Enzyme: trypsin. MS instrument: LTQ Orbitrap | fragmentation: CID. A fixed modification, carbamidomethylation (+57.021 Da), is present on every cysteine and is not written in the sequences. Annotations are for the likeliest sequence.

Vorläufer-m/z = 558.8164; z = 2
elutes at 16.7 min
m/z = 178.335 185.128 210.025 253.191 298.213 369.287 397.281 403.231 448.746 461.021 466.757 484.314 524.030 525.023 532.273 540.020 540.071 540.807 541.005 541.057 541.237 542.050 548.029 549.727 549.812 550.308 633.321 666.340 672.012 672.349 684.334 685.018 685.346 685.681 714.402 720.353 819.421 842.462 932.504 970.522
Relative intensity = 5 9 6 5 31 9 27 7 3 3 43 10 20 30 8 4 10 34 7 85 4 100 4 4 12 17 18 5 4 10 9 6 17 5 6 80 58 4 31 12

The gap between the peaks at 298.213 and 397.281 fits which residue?
The gap amounts to 99.068; the matching residue is valine (V) at residue mass 99.068.

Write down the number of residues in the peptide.
10 residues.

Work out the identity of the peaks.
y3 403.231, y4 532.273, y5 633.321, y6 720.353, y7 819.421, y8 932.504, y8++ 466.757, b2 185.128, b3 298.213, b4 397.281, b5 484.314, b7 714.402, b8 842.462, b9 970.522, a4 369.287, parent-H2O++ 549.812, parent-NH3++ 550.308

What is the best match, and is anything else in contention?
AIIVSTEQQK - 99%